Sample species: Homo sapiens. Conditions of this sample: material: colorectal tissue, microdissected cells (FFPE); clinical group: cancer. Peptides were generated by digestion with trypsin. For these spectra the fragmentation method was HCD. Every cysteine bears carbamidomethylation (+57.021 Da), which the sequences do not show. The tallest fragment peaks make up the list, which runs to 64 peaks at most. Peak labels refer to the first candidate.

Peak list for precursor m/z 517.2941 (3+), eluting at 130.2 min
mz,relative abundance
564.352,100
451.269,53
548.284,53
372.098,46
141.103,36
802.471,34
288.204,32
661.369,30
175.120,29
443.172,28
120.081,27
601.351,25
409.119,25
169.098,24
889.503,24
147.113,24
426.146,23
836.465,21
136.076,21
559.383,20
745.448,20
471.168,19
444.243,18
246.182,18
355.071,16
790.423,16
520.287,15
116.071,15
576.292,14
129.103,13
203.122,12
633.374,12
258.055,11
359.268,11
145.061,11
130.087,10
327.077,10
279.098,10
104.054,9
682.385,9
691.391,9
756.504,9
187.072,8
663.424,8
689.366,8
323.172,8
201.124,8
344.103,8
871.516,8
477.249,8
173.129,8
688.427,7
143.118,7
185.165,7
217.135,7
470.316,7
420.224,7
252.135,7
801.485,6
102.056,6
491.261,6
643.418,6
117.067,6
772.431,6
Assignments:
147.113  y1
246.182  y2
359.268  y3
559.383  y5
688.427  y6
745.448  y7
802.471  y8
889.503  y9
691.391  y15^2
169.098  b2
323.172  b4
420.224  b5
491.261  b6
548.284  b7
661.369  b8
129.103  y1-H2O
130.087  y1-NH3
682.385  y15-H2O^2
141.103  a2
520.287  a7
633.374  a8
252.135  PPG internal
477.249  PPGPAG internal
102.056  imm(E)
Leading candidate: APPGPAGLSGGESLLVK 0.99
PTMs: none
Theoretical neutral mass: 1548.8512 Da
Error: +6.0 ppm
Intensity explained: 37%
From protein: Striatin-4 (STRN4, Q9NRL3)
Residues: 222-238
Organism: Homo sapiens
Measured neutral mass: 1548.860 Da